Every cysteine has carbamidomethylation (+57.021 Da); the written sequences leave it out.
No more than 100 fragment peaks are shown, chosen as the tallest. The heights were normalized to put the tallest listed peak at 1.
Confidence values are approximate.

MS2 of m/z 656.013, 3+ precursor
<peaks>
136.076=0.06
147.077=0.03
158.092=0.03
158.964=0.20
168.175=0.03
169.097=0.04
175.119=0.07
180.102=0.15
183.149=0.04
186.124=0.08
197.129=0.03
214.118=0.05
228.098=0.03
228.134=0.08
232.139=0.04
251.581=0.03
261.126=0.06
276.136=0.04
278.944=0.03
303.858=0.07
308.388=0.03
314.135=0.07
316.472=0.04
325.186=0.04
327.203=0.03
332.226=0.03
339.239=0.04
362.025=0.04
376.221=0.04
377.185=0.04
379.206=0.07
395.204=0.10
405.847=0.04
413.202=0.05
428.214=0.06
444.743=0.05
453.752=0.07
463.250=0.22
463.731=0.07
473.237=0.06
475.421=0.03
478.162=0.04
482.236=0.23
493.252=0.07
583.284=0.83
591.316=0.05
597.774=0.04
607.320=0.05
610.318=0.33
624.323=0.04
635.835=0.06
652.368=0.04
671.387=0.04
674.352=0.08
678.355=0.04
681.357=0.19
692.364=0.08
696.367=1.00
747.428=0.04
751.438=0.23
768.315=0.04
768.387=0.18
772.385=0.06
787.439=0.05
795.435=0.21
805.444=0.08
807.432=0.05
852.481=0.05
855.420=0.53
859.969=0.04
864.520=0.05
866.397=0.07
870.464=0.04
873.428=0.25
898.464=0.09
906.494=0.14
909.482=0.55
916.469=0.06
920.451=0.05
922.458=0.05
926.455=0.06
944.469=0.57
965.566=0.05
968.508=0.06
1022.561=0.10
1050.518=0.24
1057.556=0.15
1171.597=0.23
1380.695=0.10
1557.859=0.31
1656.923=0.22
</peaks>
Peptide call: KVDLSDNTAINVLTSYGR
Confidence in the match: 0.99
Not ruled out: none close
Modifications: none
Chemical formula: C84H140N24O30
Intensity explained: 53%
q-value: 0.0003
Source protein: Putative PQQ dependent glucose 1-dehydrogenase (NVIE_023630, A0A060HMB7)
Ion assignments: y1+ 175.119 | y2+ 232.139 | y3+ 395.204 | y4+ 482.236 | y5+ 583.284 | y6+ 696.367 | y7+ 795.435 | y8+ 909.482 | y9+ 1022.561 | b7+ 772.385 | b8+ 873.428 | b9+ 944.469 | b10+ 1057.556 | b11+ 1171.597 | b12++ 635.835 | y1-NH3+ 158.092 | y6-H2O+ 678.355 | b3-H2O+ 325.186 | b8-H2O+ 855.420 | b8-H2O++ 428.214 | b9-H2O+ 926.455 | b9-H2O++ 463.731 | a9+ 916.469 | internal NV-CO 186.124 | internal NV 214.118 | internal IN 228.134 | internal INV 327.203 | immonium Y 136.076

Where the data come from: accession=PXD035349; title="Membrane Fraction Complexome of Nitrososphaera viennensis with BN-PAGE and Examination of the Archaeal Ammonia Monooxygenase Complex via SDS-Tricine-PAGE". The sample was obtained from Nitrososphaera viennensis EN76. Experimental condition: strain: EN76; material: membrane fraction; medium: freshwater medium with ammonium chloride and pyruvate; setting: continuous bioreactor culture; extract: n-dodecyl-beta-D-maltoside solubilised membrane proteins, gel bands. Proteolysis: trypsin. Data acquired on Q Exactive HF. Fragment m/z values are singly charged equivalents where a charge could be assigned, and as recorded otherwise.